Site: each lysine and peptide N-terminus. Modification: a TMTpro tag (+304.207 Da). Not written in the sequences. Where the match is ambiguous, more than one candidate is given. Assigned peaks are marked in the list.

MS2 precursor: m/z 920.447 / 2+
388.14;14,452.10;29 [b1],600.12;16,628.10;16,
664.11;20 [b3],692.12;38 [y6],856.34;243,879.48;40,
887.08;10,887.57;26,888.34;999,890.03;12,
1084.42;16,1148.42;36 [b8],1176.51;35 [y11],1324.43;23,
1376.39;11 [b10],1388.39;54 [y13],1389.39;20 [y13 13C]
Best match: M[+15.9949]PDLNAADVEAAM[+15.9949]R - fairly confident, 90%
Modified residues: oxidation on M1 and oxidation on M13
Chemical formula: C69[13C]7H127N19[15N]2O27S2
Matched intensity: 15%
Bonds covered: 4 of 13
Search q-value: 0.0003
Observed mass: 1838.879 Da

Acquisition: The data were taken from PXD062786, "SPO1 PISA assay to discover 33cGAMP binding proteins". Taxon: Bacillus phage SPO1. Recorded for this sample: material: phage-infected cell lysate; extract: soluble protein after heat treatment (PISA); multiplexed conditions: buffer control, 3′3′-cGAMP 200 µM, 3′3′-cGG 200 µM; heat gradient 48–58 °C. Digestion protease: trypsin. The measurements used Orbitrap Eclipse as the mass spectrometer and CID for fragmentation. Fragment masses are of low resolution, good to about 0.5 m/z.